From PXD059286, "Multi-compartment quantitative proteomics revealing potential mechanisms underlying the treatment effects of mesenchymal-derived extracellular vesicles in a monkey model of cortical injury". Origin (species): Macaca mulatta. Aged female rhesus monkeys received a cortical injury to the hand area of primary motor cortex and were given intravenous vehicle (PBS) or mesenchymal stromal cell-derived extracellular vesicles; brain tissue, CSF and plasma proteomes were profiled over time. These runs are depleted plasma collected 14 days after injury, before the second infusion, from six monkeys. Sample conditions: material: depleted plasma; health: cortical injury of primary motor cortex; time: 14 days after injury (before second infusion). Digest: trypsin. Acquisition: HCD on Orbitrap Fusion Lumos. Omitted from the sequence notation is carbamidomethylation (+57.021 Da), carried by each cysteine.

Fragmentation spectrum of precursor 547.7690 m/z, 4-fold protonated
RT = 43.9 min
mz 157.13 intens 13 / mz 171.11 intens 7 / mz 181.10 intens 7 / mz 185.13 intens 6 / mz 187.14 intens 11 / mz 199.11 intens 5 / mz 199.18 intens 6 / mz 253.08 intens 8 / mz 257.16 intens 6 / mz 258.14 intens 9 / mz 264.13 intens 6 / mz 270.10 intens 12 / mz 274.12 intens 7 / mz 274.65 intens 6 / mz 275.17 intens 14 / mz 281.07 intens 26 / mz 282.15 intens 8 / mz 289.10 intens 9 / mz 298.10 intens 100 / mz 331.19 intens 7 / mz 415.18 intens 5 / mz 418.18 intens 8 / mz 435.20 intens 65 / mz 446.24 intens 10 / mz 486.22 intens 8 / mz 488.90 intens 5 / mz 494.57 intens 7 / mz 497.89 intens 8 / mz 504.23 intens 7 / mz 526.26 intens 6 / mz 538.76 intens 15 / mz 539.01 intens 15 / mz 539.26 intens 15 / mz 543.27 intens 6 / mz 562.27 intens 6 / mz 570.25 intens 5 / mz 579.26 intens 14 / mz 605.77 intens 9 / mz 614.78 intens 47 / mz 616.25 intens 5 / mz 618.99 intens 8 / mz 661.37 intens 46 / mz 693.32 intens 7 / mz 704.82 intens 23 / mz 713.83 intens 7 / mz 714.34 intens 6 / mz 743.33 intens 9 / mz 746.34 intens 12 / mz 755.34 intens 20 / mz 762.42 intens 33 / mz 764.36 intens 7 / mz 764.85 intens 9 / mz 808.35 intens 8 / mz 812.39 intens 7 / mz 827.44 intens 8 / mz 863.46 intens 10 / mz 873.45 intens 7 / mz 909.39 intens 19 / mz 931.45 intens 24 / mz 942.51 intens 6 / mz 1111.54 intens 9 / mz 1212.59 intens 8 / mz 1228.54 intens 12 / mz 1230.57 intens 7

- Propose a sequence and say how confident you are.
  CHPGYKPTTDAPTTLICQK
Certainty: secure

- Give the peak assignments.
  275.17 -> y2, 435.20 -> y3, 274.65 -> y4^2, 661.37 -> y5, 331.19 -> y5^2, 762.42 -> y6, 863.46 -> y7, 298.10 -> b2, 743.33 -> b6, 579.26 -> b10^2, 1228.54 -> b11, 614.78 -> b11^2, 713.83 -> b13^2, 764.36 -> b14^2, 257.16 -> y2-18, 258.14 -> y2-17, 418.18 -> y3-17, 942.51 -> y8-18, 570.25 -> b10-18^2, 605.77 -> b11-18^2, 704.82 -> b13-18^2, 755.34 -> b14-18^2, 812.39 -> b15-17^2, 270.10 -> a2, 543.27 -> prec-18^4, 171.11 -> int PT-28, 181.10 -> int PT-18, 199.11 -> int PT, 274.12 -> int IC, 289.10 -> int CQ, 415.18 -> int PTTD, 446.24 -> int PGYK, 486.22 -> int PTTDA
Likely also present: ALTDMQQMR/2 at m/z 547.26, with 185.13 -> b2, 562.27 -> y4, 693.32 -> y5, 808.35 -> y6, 909.39 -> y7